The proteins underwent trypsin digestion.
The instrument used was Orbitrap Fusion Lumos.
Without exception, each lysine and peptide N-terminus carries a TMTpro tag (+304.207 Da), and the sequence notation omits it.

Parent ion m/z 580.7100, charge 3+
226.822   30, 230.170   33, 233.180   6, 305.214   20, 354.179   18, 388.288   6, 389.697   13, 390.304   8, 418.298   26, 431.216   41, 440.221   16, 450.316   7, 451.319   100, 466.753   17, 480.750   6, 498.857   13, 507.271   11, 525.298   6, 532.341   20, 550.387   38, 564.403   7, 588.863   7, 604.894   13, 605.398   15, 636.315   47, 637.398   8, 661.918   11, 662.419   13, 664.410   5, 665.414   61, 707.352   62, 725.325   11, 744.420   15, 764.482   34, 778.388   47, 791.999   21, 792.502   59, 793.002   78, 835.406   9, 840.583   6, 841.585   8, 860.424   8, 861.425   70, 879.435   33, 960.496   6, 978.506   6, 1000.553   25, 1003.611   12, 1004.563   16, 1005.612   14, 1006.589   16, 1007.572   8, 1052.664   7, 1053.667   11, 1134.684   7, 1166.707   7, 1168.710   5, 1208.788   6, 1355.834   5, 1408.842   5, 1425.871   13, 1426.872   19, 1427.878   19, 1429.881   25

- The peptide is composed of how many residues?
  Number of residues: 7.

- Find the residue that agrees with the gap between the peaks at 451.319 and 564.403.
  The residue mass of leucine or isoleucine (L/I) is 113.084, which matches the gap of 113.084.

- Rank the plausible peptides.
  INPDKIK
Probability: 95%

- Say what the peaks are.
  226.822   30 unknown, 230.170   33 unknown, 233.180   6 unknown, 305.214   20 whole tag, 354.179   18 unknown, 388.288   6 unknown, 389.697   13 unknown, 390.304   8 a1, 418.298   26 b1, 431.216   41 unknown, 440.221   16 unknown, 450.316   7 unknown, 451.319   100 y1, 466.753   17 unknown, 480.750   6 unknown, 498.857   13 y3^2, 507.271   11 unknown, 525.298   6 unknown, 532.341   20 b2, 550.387   38 unknown, 564.403   7 y2, 588.863   7 b5^2, 604.894   13 y5^2, 605.398   15 y5^2 iso1, 636.315   47 unknown, 637.398   8 unknown, 661.918   11 y6^2, 662.419   13 y6^2 iso1, 664.410   5 unknown, 665.414   61 unknown, 707.352   62 unknown, 725.325   11 unknown, 744.420   15 b4, 764.482   34 unknown, 778.388   47 unknown, 791.999   21 unknown, 792.502   59 unknown, 793.002   78 unknown, 835.406   9 unknown, 840.583   6 unknown, 841.585   8 unknown, 860.424   8 unknown, 861.425   70 unknown, 879.435   33 unknown, 960.496   6 unknown, 978.506   6 unknown, 1000.553   25 unknown, 1003.611   12 unknown, 1004.563   16 unknown, 1005.612   14 unknown, 1006.589   16 unknown, 1007.572   8 unknown, 1052.664   7 unknown, 1053.667   11 unknown, 1134.684   7 unknown, 1166.707   7 unknown, 1168.710   5 unknown, 1208.788   6 y5, 1355.834   5 unknown, 1408.842   5 unknown, 1425.871   13 unknown, 1426.872   19 unknown, 1427.878   19 unknown, 1429.881   25 unknown
Likely interfering peptide: SDEAATVVDVK (3+, m/z 581.33): b2 507.271, y2 550.387, b3 636.315, y3 665.414, b4 707.352, y4 764.482, b5 778.388, b6 879.435, b7 978.506